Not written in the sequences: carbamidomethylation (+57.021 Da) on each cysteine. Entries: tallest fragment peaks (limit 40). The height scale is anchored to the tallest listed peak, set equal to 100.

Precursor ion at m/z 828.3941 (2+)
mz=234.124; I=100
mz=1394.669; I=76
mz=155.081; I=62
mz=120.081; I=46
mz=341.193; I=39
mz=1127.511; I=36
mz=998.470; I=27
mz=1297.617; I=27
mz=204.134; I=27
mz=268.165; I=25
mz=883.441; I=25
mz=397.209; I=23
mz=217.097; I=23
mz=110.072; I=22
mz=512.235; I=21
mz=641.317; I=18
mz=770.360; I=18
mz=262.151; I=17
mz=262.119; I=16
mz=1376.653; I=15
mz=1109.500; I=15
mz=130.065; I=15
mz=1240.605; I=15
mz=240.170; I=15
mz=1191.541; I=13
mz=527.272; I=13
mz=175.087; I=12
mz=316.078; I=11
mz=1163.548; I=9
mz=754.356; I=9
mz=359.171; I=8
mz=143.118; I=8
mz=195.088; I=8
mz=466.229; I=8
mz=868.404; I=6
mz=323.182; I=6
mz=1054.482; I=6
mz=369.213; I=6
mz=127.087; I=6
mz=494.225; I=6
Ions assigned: y2 +GK (204.134), y3 +H (341.193), y4 +W (527.272), y5 +N (641.317), y6 +E (770.360), y7 +L (883.441), y8 +D (998.470), y9 +E (1127.511), y10 +I (1240.605), y11 +G (1297.617), y12 +P (1394.669), b2 +NF (262.119), b3 +P (359.171), y3-H2O (323.182), y9-H2O (1109.500), y12-H2O (1376.653), a2 (234.124), internal PG-CO (127.087), internal PG (155.081), internal HG (195.088), internal PGI (268.165), internal PGIE (397.209), internal PGIED (512.235), immonium H (110.072), immonium F (120.081)
ID: NFPGIEDLENWHGK - secure, 99%
Mass error: -0.2 ppm
Matched intensity: 81%
Bonds covered: 11 of 13
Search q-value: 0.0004
Stretches of unproven order: N1-F2, G13-K14

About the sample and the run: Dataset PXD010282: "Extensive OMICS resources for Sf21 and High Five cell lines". Species in the dataset: Spodoptera frugiperda and Trichoplusia ni. The sample: strain: Sf21; material: cells; extract: tryptic peptides, high pH reversed-phase prefractionated; method: MaxQuant Andromeda peak list, HCD FTMS. Enzyme used for proteolysis: trypsin. Fragment m/z values are singly charged equivalents where a charge could be assigned, and as recorded otherwise.